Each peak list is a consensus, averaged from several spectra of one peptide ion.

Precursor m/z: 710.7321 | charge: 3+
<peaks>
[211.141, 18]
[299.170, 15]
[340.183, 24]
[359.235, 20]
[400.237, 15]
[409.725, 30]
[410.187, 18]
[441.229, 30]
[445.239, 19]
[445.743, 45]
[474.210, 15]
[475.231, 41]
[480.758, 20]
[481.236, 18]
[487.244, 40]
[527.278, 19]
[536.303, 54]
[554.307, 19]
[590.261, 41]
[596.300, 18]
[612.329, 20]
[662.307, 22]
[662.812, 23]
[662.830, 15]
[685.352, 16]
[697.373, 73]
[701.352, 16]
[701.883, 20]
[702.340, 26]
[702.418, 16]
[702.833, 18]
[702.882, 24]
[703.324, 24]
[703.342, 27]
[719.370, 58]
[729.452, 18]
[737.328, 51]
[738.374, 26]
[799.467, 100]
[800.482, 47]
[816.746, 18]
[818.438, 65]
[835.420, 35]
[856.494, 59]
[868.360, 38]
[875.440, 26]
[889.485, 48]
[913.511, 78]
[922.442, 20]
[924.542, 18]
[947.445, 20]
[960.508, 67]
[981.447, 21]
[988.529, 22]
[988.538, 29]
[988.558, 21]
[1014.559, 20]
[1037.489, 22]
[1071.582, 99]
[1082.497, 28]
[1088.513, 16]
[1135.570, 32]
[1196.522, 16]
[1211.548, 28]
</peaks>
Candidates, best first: {"HPVAGTGVVAAVGTGGPPFVALR": "99%"}
Molecular formula: C97H156N28O26
Stretches of unproven order: H1-V8, P18-V20, A21-R23
Peak annotations:
359.235  y3+
702.418  y6+
799.467  y7+
400.237  y7++
856.494  y8+
913.511  y9+
1014.559  y10+
1071.582  y11+
536.303  y11++
719.370  b8+
818.438  b9+
409.725  b9++
889.485  b10+
445.239  b10++
960.508  b11+
480.758  b11++
527.278  y11-H2O++
612.329  y13-H2O++
988.538  y22-NH3++
701.352  b8-H2O+
299.170  int AAVG
800.482  y7+ M+1

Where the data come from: Derived from Zea mays. Tandem mass spectra were obtained by CID.